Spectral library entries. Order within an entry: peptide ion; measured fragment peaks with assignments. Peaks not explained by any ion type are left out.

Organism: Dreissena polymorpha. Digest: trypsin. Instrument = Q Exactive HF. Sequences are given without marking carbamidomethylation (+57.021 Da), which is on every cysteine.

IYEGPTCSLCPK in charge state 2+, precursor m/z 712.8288
	102.055 / 5% <imm. E>
	129.102 / 45% <y1-18>
	130.086 / 15% <y1-17>
	133.043 / 37% <imm. C(cam)>
	136.076 / 100% <imm. Y>
	147.113 / 29% <y1>
	244.166 / 24% <y2>
	249.159 / 81% <a2>
	262.084 / 8% <int(TC)>
	265.117 / 14% <int(YE-28)>
	277.155 / 33% <b2>
	293.112 / 6% <int(YE)>
	404.197 / 25% <y3>
	481.723 / 5% <y8^2+>
	517.279 / 4% <y4>
	604.307 / 13% <y5>
	764.345 / 17% <y6>
	865.382 / 13% <y7>
	962.441 / 15% <y8>
	1019.459 / 38% <y9>
	1130.497 / 6% <y10-18>
	1148.498 / 25% <y10>
P(correct): 0.99

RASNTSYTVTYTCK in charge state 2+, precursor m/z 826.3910
	129.102 / 39% <y1-18>
	130.086 / 20% <y1-17>
	133.043 / 19% <imm. C(cam)>
	136.076 / 48% <imm. Y>
	147.112 / 36% <y1>
	183.111 / 4% <int(TV-18)>
	201.123 / 16% <int(TV)>
	237.123 / 5% <int(YT-28)>
	262.085 / 24% <int(TC)>
	265.117 / 14% <int(YT)>
	289.132 / 17% <y2-18>
	290.116 / 6% <y2-17>
	307.143 / 100% <y2>
	408.190 / 56% <y3>
	432.203 / 17% <b8-18^2+>
	441.209 / 7% <b8^2+>
	481.737 / 8% <b9-18^2+>
	532.262 / 17% <b10-18^2+>
	532.756 / 5% <b10-17^2+>
	541.265 / 14% <b10^2+>
	553.244 / 6% <y4-18>
	571.254 / 26% <y4>
	617.299 / 8% <b6>
	672.302 / 27% <y5>
	752.370 / 6% <a7>
	780.359 / 25% <b7>
	817.385 / 22% <p-18^2+>
	817.887 / 26% <p-18^2+ isotope>
	853.416 / 7% <a8>
	863.395 / 18% <b8-18>
	881.414 / 24% <b8>
	952.488 / 40% <a9>
	980.477 / 41% <b9>
	1053.533 / 16% <a10>
	1063.512 / 22% <b10-18>
	1081.527 / 51% <b10>
	1216.589 / 39% <a11>
	1244.599 / 33% <b11>
	1317.636 / 30% <a12>
	1327.618 / 8% <b12-18>
	1328.616 / 14% <b12-17>
	1345.646 / 25% <b12>
	1478.660 / 7% <y13-17>
P(correct): 0.99